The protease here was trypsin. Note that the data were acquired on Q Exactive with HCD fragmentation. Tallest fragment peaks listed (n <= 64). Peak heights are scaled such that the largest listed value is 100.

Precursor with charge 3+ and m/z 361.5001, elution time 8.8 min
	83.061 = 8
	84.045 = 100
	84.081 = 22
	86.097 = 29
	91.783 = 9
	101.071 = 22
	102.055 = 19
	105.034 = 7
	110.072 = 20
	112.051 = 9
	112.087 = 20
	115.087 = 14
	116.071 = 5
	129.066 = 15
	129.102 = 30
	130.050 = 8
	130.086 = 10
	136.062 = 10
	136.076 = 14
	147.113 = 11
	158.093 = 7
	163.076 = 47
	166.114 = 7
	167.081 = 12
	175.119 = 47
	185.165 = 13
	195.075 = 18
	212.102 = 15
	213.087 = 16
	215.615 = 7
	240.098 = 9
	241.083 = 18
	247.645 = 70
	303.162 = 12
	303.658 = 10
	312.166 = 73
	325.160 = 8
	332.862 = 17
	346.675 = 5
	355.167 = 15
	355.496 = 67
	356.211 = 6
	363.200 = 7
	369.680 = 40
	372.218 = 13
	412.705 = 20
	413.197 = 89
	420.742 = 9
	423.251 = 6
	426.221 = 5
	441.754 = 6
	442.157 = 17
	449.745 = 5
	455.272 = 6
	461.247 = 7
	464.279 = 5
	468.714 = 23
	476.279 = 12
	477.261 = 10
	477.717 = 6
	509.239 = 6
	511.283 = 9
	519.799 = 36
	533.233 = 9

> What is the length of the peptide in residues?
The peptide has 8 residues.

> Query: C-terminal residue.
Arginine, symbol R.

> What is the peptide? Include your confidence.
QESN(+0.98)EYRR 99%

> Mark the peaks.
84.045 -> E-H2O immonium, 413.197 -> y6^2, 312.166 -> y4^2, 247.645 -> y3^2, 355.496 -> precursor-H2O^3, 175.119 -> y1, 369.680 -> y5^2, 468.714 -> y7-H2O^2, 101.071 -> a1, 112.087 -> R-NH3 immonium, 102.055 -> E immonium, 241.083 -> b2-NH3, 442.157 -> b4-H2O, 136.076 -> Y immonium, 303.162 -> y4-H2O^2, 477.261 -> y3-NH3, 240.098 -> b2-H2O, 166.114 -> y2^2, 158.093 -> y1-NH3, 477.717 -> y7^2

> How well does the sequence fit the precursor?
That is an error of -0.4 ppm, since the calculated m/z is 361.5002.

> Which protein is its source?
Vimentin (Vim, P20152), residues 314 to 321.

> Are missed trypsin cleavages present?
Number missed: 1, directly after R7.